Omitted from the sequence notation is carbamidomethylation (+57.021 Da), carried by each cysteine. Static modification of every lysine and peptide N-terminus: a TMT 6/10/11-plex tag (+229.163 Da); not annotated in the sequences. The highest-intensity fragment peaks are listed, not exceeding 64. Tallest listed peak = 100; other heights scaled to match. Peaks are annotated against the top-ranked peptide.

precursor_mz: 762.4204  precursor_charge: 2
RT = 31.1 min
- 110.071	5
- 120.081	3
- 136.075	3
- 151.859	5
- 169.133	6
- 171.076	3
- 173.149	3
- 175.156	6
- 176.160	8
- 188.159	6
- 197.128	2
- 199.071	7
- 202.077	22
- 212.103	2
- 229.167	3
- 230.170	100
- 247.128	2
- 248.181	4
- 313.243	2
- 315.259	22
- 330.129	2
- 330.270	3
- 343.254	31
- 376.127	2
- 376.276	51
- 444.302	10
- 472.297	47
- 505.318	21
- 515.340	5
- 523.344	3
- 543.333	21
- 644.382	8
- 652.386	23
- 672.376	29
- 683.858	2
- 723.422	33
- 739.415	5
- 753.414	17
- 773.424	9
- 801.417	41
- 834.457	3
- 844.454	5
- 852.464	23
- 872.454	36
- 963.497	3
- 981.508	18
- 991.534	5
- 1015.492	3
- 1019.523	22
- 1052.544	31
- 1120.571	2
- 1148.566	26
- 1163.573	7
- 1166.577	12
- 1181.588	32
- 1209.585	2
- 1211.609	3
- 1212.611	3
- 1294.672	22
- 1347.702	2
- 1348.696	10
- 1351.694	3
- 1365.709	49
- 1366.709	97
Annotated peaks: y1 at 376.276; y2 at 505.318; y3 at 652.386; y4 at 723.422; y5 at 852.464; y6 at 981.508; y7 at 1052.544; y8 at 1181.588; b1 at 343.254; b2 at 472.297; b3 at 543.333; b4 at 672.376; b5 at 801.417; b6 at 872.454; b7 at 1019.523; b8 at 1148.566; y5-H2O at 834.457; y6-H2O at 963.497; y8-H2O at 1163.573; a1 at 315.259; a2 at 444.302; a3 at 515.340; a4 at 644.382; a5 at 773.424; a7 at 991.534; a8 at 1120.571; prec-H2O²⁺ at 753.414; internal EAE at 330.129; F immonium at 120.081; tag ion at 230.170
Potential peptides:
1. LEAEEAFEK - secure, 99%
PTMs: only the fixed ones; Formula: C63[13C]8H112N12[15N]2O22; Explained intensity: 69%; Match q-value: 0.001; Order taken from the database: none

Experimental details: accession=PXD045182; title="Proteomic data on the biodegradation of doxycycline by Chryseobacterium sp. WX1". The sample originates from Chryseobacterium sp. P567. The sample: strain: WX1; material: cells; time: 24 h; medium: doxycycline degradation medium. The digest was prepared with trypsin. Acquired on Orbitrap Exploris 480 with HCD.